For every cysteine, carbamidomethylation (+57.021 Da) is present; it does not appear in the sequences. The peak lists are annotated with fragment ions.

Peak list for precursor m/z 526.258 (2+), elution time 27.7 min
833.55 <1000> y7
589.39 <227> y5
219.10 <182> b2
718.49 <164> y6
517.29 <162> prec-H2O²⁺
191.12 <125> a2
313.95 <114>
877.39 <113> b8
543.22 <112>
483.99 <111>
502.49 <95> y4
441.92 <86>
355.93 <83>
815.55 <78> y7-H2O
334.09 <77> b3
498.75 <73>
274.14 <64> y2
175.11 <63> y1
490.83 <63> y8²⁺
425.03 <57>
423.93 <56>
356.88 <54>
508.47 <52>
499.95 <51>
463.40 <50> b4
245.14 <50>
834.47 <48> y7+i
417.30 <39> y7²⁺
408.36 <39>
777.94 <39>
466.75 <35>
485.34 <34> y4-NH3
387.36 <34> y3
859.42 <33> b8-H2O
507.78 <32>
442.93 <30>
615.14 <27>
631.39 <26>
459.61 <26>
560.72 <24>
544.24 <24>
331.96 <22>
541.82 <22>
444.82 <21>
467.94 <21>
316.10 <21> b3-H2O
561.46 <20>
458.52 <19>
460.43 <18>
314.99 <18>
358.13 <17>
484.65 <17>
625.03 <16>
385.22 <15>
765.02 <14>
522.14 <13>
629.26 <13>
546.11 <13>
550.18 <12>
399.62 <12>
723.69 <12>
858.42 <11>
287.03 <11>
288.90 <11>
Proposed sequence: AFDESDLVR
Assignment confidence: very high
PTMs: none; Formula: C45H70N12O17; Explained intensity: 63%; Backbone bonds with an ion: 8 of 8; Order not fixed by the main ion series: none

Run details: The study covers Acetobacterium wieringae and Anaerotignum neopropionicum DSM 3847. Conditions of this sample: strain: Acetobacterium wieringae strain JM + Anaerotignum neopropionicum DSM 3847; material: cell pellet; treatment: carbon monoxide with 20 mM acetate; medium: basal medium with 1 mM formate, 0.1 g/L yeast extract, 20 mM acetate, CO/N2/CO2 (50:30:20) headspace; time: day 15; extract: SDS lysate, in-gel trypsin digest; fraction: gel slice 4. The peptides come from proteins digested with trypsin. The mass spectrometer used was LTQ Orbitrap, with CID as the fragmentation method. Expect fragment mass errors of up to 0.5 m/z.